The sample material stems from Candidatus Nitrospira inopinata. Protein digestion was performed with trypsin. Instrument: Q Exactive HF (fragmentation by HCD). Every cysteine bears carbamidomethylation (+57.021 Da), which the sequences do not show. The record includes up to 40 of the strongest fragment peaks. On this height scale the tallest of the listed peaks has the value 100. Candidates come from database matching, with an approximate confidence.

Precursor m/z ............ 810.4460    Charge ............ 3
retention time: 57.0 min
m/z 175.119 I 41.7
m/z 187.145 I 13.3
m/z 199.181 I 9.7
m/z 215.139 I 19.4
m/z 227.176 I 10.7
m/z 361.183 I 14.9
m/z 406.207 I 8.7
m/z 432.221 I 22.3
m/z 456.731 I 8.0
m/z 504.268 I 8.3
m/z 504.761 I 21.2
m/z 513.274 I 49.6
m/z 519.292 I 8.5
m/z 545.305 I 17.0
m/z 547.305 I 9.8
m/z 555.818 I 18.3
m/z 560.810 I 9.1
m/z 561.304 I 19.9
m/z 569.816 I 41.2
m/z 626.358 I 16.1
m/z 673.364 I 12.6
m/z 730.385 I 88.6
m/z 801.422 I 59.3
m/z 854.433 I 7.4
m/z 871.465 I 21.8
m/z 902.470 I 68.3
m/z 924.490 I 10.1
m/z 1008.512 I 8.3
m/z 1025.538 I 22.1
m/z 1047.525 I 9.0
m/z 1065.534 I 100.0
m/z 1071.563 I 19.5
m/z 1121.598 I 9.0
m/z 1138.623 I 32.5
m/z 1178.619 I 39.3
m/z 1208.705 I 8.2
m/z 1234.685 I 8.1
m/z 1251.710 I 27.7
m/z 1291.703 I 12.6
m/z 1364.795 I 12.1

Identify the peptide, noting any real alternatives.
LTPREQEK(carb)LLIYTAGQLAADR, 0.90

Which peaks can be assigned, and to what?
y(1) (175.119), y(3) (361.183), y(4) (432.221), y(5) (545.305), y(6) (673.364), y(7) (730.385), y(8) (801.422), y(9) (902.470), y(10) (1065.534), y(11) (1178.619), y(12) (1291.703), b(2) (215.139), b(7) (854.433), b(8) (1025.538), b(8)^2+ (513.274), b(9) (1138.623), b(9)^2+ (569.816), b(10) (1251.710), b(10)^2+ (626.358), b(11) (1364.795), y(10)-H2O (1047.525), b(8)-NH3 (1008.512), b(8)-H2O^2+ (504.268), b(8)-NH3^2+ (504.761), b(9)-NH3 (1121.598), b(9)-H2O^2+ (560.810), b(9)-NH3^2+ (561.304), b(10)-NH3 (1234.685), a(2) (187.145), int(LL-CO) (199.181), int(LL) (227.176)

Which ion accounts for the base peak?
The m/z 1065.534 peak is y(10), meaning the last 10 residues (YTAGQLAADR), charge 1+.

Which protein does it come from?
Urease subunit gamma (ureA, A0A0S4KYC4), residues 3 to 23.